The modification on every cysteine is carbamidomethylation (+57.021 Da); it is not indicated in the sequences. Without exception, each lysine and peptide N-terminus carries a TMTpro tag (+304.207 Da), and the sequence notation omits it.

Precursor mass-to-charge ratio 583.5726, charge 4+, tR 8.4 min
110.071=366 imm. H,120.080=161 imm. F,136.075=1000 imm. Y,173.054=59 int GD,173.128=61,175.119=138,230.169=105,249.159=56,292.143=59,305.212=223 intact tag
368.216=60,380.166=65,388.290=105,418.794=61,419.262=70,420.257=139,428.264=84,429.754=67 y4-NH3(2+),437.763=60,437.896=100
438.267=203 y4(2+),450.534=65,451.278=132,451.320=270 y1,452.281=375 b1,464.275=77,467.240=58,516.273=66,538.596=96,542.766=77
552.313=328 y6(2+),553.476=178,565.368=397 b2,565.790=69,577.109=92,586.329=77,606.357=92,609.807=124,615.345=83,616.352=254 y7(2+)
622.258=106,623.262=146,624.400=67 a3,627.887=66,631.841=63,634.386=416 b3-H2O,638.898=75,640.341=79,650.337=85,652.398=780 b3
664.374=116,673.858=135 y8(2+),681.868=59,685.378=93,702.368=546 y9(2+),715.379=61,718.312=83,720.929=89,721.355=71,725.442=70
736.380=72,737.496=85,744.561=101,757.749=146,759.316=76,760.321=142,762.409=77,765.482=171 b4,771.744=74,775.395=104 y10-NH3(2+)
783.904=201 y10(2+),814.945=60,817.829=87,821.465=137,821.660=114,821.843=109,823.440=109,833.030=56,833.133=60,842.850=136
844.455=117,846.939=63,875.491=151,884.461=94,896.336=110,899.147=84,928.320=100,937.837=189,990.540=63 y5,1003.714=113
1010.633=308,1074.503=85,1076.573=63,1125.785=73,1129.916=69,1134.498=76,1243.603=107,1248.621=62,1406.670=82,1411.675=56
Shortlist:
1) FLSLYGDQIDMHRK - 99%
Calculated monoisotopic mass: 2330.2702 Da; Matched intensity: 46%; Backbone bonds with an ion: 11 of 13; Neutral mass: 2330.261 Da; Stretches of unproven order: M11-R13

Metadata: Sample species: Homo sapiens. Recorded for this sample: run type: fraction series; material: spinal cord tissue; extract: high-pH reversed-phase peptide fraction; fraction: 25. The peptides come from proteins digested with trypsin. Precursors were fragmented using HCD; instrument: Orbitrap Astral.